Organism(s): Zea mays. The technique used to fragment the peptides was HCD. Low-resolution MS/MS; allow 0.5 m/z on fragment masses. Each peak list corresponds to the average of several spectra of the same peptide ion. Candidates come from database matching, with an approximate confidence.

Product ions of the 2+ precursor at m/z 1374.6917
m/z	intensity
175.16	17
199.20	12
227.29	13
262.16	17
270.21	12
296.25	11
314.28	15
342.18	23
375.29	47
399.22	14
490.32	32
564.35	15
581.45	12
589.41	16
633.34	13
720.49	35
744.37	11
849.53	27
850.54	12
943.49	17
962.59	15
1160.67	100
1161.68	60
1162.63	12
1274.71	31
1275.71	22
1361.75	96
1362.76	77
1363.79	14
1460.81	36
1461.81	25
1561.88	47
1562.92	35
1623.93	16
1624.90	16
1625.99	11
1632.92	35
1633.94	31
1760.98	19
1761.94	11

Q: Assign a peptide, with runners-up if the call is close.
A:
1. LLSLGPDEYQATVSNPTLEMVDLSR (0.99)

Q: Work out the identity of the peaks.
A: 175.16 -> y1+, 262.16 -> y2+, 375.29 -> y3+, 490.32 -> y4+, 589.41 -> y5+, 720.49 -> y6+, 849.53 -> y7+, 962.59 -> y8+, 1160.67 -> y10+, 1274.71 -> y11+, 1361.75 -> y12+, 1460.81 -> y13+, 1561.88 -> y14+, 1632.92 -> y15+, 1760.98 -> y16+, 227.29 -> b2+, 314.28 -> b3+, 581.45 -> b6+, 296.25 -> b3-H2O+, 199.20 -> a2+, 399.22 -> a4+, 850.54 -> y7+ isotope, 1161.68 -> y10+ isotope, 1275.71 -> y11+ isotope, 1362.76 -> y12+ isotope, 1461.81 -> y13+ isotope, 1562.92 -> y14+ isotope, 1633.94 -> y15+ isotope, 1761.94 -> y16+ isotope

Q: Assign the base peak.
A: Peak at m/z 1160.67, assigned y10+: the last 10 residues (PTLEMVDLSR), charge 1+.